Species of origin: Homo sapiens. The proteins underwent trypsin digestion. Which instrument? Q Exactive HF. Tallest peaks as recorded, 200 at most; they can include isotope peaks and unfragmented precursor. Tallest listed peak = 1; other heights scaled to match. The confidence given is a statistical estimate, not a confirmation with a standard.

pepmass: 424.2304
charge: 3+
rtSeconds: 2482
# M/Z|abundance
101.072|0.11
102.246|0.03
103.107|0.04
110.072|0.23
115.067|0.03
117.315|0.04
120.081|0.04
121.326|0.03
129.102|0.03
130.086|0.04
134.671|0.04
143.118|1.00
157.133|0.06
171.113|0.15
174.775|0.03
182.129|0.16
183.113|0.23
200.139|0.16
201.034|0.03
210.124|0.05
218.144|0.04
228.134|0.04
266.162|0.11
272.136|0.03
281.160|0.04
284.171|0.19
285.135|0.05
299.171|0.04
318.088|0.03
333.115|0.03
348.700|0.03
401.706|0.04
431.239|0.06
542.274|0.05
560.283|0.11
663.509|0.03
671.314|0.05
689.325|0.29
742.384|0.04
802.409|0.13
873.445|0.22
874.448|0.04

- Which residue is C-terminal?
  Residue: lysine (K).

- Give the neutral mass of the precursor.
  1269.669 Da, the result of (m/z minus 1.00728) times 3.

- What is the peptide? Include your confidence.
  {"GLQVALEEFHK": "high, 99%"}

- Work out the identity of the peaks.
  a2: 143.118
y5: 689.325
immonium H: 110.072
y7: 873.445
y2: 284.171
internal QV-CO: 200.139
b2: 171.113
y6: 802.409
immonium Q: 101.072
y4: 560.283
y2-H2O: 266.162
y3: 431.239
y5-H2O: 671.314
internal FH: 285.135
y4-H2O: 542.274
y7+i: 874.448
b3: 299.171
immonium F: 120.081
internal QV: 228.134
y1-NH3: 130.086
b3-H2O: 281.160
y6(2+): 401.706
y1-H2O: 129.102

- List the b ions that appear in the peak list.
  b2 and b3.